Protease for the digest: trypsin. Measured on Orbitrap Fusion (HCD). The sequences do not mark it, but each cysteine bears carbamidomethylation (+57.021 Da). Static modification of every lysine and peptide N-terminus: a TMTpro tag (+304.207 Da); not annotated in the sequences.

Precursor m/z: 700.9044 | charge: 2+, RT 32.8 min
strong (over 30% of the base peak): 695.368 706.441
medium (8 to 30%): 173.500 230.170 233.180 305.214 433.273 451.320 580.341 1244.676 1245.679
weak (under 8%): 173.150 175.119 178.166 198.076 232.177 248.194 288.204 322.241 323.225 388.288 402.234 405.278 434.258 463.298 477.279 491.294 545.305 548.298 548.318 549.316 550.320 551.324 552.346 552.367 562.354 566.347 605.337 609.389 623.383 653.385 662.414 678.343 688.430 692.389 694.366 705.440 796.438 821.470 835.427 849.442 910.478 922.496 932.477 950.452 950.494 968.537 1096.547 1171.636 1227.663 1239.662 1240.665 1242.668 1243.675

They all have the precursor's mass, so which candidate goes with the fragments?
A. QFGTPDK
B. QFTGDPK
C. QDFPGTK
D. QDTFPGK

C, i.e. QDFPGTK.

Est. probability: 99%
Marked peaks: y1 (451.320) | y2 (552.367) | y3 (609.389) | y4 (706.441) | y6 (968.537) | b1 (433.273) | b2 (548.298) | b3 (695.368) | b5 (849.442) | b6 (950.494) | y4-18 (688.430) | b3-17 (678.343) | b6-18 (932.477) | a1 (405.278) | a6 (922.496) | parent-17^2 (692.389) | cleaved tag (305.214)